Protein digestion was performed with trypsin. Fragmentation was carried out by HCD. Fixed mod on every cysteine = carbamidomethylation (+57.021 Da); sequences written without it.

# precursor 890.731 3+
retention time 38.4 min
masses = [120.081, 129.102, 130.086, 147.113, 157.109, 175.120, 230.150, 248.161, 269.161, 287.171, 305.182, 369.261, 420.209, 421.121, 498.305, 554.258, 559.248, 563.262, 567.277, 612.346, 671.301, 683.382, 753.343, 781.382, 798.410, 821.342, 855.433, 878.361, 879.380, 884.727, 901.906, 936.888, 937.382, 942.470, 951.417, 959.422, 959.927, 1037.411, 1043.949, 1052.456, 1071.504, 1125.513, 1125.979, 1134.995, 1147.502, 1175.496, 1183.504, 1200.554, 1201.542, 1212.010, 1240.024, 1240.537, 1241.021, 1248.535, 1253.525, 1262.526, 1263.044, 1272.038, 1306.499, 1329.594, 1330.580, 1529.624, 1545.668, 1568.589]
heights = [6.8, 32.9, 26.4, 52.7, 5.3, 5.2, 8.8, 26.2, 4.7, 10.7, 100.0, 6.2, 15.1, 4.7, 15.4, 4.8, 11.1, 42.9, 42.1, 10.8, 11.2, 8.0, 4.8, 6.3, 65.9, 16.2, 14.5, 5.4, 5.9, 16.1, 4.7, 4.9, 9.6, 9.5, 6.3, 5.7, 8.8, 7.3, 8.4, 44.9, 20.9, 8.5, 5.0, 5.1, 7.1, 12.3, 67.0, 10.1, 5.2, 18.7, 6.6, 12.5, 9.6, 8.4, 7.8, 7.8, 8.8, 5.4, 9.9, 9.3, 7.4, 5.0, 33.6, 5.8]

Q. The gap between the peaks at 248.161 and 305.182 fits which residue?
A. The spacing of 57.021 matches glycine (G), whose residue mass is 57.021.

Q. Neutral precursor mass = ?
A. The value is 2669.171 Da, the product of (m/z − 1.00728) and 3.

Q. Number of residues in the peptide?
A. The peptide has 24 residues.

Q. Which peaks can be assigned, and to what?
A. 147.113 -> y1 +K, 248.161 -> y2 +T, 305.182 -> y3 +G, 420.209 -> y4 +N(deam), 567.277 -> y5 +F, 753.343 -> y7 +AD, 1125.513 -> y10 +TRD, 563.262 -> y10^2+, 1240.537 -> y11 +D, 671.301 -> y12^2+ +T, 936.888 -> y17^2+, 369.261 -> b3 +RVI, 498.305 -> b4 +E, 612.346 -> b5 +N, 683.382 -> b6 +A, 798.410 -> b7 +D, 855.433 -> b8 +G, 942.470 -> b9 +S, 1071.504 -> b10 +E, 1200.554 -> b11 +E, 1329.594 -> b12 +E, 1545.668 -> b14 +TD, 901.906 -> b16^2+ +TR, 959.422 -> b17^2+ +D, 1052.456 -> b19^2+ +AD, 1125.979 -> b20^2+ +F, 1183.504 -> b21^2+ +N(deam), 1212.010 -> b22^2+ +G, 1262.526 -> b23^2+ +T, 129.102 -> y1-18, 130.086 -> y1-17, 230.150 -> y2-18, 287.171 -> y3-18, 554.258 -> y10-18^2+, 1248.535 -> y23-18^2+, 120.081 -> b2-17^2+, 781.382 -> b7-17, 1043.949 -> b19-17^2+, 1253.525 -> b23-18^2+, 884.727 -> prec-18^3+, 937.382 -> y17^2+ iso1, 959.927 -> b17^2+ iso1

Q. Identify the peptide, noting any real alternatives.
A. RVIENADGSEEETDTRDADFN(deam)GTK [near certain]